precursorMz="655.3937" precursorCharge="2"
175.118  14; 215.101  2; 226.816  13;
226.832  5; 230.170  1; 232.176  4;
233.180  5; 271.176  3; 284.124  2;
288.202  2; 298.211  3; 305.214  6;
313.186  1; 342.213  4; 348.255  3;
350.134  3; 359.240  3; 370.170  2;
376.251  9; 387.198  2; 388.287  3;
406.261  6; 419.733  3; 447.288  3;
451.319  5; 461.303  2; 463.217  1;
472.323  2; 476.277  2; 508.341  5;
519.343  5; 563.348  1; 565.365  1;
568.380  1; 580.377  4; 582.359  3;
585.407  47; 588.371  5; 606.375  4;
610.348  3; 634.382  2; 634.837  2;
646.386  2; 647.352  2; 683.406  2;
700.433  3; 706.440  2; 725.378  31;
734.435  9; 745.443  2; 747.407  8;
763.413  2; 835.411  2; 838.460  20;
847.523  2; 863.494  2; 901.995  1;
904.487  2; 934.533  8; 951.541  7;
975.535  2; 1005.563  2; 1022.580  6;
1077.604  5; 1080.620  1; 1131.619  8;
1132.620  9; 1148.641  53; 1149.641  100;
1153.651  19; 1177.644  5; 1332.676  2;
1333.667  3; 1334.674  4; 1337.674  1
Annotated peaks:
- 175.118: y1
- 271.176: y2-17
- 288.202: y2
- 298.211: int(LLA)
- 305.214: intact tag
- 342.213: y3-17
- 348.255: a1
- 350.134: int(AYD)
- 359.240: y3
- 376.251: b1
- 447.288: b2
- 463.217: int(AYDL)
- 472.323: y4
- 568.380: y5-17
- 582.359: a3
- 585.407: y5
- 610.348: b3
- 646.386: precursor-18(2+)
- 683.406: y6-17
- 700.433: y6
- 725.378: b4
- 838.460: b5
- 863.494: y7
- 934.533: y8
- 951.541: b6
- 1022.580: b7
Peptide call: (tmtpro)-AAYDLLALR (high, 99%)
Theoretical neutral mass: 1308.7726 Da | Matched intensity: 37% | Stretches of unproven order: none

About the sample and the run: Proteolytic enzyme: trypsin. Instrument | Orbitrap Fusion Lumos.